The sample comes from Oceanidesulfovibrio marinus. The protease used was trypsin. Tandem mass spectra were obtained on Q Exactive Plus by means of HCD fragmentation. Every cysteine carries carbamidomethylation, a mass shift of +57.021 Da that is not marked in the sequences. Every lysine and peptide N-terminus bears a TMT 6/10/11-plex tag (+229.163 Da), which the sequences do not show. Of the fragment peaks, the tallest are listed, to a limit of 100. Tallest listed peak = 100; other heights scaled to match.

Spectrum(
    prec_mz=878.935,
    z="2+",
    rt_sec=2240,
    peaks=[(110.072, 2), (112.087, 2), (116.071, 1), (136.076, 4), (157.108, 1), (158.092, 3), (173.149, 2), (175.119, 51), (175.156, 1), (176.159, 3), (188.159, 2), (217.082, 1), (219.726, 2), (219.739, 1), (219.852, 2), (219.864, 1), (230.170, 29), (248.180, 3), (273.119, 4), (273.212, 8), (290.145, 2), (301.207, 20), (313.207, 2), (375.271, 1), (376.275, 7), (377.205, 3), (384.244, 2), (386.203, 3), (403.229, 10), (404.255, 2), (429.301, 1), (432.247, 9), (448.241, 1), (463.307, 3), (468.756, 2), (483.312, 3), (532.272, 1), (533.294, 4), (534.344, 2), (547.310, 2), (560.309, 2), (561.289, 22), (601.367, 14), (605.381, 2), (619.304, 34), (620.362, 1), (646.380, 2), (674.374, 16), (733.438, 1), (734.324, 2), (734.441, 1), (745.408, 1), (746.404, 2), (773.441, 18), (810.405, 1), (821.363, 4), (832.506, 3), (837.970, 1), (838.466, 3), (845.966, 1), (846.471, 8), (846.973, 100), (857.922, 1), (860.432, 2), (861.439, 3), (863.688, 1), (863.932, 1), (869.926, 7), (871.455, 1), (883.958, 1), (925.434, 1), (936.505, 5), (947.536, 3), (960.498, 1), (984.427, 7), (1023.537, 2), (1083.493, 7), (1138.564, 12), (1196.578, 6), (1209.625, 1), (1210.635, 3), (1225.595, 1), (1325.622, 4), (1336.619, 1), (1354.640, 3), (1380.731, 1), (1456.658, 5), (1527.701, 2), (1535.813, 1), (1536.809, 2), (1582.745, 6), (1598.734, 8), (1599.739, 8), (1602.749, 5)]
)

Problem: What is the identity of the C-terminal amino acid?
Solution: Arginine [R].

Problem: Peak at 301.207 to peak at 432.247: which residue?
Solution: Between the peaks lies a gap of 131.040, matching methionine (M), for which the residue mass is 131.040.

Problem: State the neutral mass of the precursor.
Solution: That works out to 1755.855 Da: (m/z − 1.00728) × 2.

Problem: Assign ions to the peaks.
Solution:
y_1 +R 175.12
y_2 +D 290.15
y_3 +L 403.23
y_4 +E 532.27
y_5 +S 619.30
y_6 +D 734.32
y_7 +S 821.36
y_8 +Y 984.43
y_9 +V 1083.49
y_10 +I 1196.58
y_11 +E 1325.62
y_12 +M 1456.66
b_1 +A 301.21
b_2 +M 432.25
b_3 +E 561.29
b_4 +I 674.37
b_5 +V 773.44
b_6 +Y 936.51
b_7 +S 1023.54
b_8 +D 1138.56
b_9 +S 1225.60
b_10 +E 1354.64
b_12 +LD 1582.75
y_1-H2O 157.11
y_1-NH3 158.09
y_2-NH3 273.12
y_3-NH3 386.20
b_10-H2O 1336.62
a_1 273.21
a_2 404.26
a_3 533.29
a_4 646.38
parent-H2O(2+) 869.93
int SE 217.08
imm(R-NH3) 112.09
imm(Y) 136.08
cleaved tag 230.17

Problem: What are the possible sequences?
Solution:
#1 AMEIVYSDSELDR, almost certain, 99%

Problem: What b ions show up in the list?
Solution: b1, b2, b3, b4, b5, b6, b7, b8, b9, b10 and b12.

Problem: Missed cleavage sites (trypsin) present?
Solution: Count: 0.

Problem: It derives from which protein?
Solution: Carbamoyl phosphate synthase large chain (carB, A0ABX6NID7), residues 737 to 749.

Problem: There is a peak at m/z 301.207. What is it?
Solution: At m/z 301.207 the ion is b_1, which denotes the first residue (A), charge 1+.